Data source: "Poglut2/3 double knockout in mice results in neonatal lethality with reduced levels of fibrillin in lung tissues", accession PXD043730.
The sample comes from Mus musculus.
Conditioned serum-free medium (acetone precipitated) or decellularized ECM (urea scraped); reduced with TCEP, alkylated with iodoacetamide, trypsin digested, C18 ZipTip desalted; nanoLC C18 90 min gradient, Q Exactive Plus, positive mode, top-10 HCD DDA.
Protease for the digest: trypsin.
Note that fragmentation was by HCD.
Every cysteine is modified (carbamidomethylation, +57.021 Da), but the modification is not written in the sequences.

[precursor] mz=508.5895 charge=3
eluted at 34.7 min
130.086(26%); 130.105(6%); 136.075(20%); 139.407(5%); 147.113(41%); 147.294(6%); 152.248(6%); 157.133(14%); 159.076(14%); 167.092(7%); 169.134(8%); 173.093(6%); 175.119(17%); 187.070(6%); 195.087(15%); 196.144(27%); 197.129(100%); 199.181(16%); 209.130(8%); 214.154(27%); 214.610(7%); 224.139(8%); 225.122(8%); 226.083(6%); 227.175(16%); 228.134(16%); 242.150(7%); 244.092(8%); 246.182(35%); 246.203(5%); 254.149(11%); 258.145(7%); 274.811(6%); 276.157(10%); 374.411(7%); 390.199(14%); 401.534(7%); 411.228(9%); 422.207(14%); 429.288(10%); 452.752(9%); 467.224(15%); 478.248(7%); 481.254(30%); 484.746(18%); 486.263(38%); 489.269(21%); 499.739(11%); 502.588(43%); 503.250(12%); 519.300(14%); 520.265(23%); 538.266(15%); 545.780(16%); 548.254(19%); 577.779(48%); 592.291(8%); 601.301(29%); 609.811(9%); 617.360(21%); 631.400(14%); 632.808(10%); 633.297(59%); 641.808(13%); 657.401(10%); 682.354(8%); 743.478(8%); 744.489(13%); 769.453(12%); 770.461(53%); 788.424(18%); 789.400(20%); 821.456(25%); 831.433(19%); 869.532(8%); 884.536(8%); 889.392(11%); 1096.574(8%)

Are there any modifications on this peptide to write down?
Yes, the peptide is modified: oxidation on M6.

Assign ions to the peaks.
{"y1+": 147.113, "y2+": 276.157, "y3+": 390.199, "y4+": 489.269, "y5+": 617.360, "y7+": 821.456, "y7++": 411.228, "y8++": 484.746, "y9++": 520.265, "y10++": 577.779, "y11++": 641.808, "b2+": 242.150, "y1-NH3+": 130.086, "y2-H2O+": 258.145, "y10-CH4SO++": 545.780, "y11-CH4SO++": 609.811, "y11-H2O++": 632.808, "y11-NH3++": 633.297, "b2-H2O+": 224.139, "b2-NH3+": 225.122, "b4-H2O+": 467.224, "b5-H2O+": 538.266, "b8-H2O+": 889.392, "a2+": 214.154, "precursor-H2O+++": 502.588}

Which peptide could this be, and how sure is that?
QIQDAM(+15.99)GFKVNEK
Chance of being right: 99%
Other candidates: nothing close

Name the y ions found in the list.
y1, y2, y3, y4, y5, y7, y8, y9, y10 and y11.

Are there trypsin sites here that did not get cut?
1 in total, after K9.

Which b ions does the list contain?
b2.

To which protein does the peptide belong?
Plasminogen activator inhibitor 1 (Serpine1, P22777), residues 80 to 92.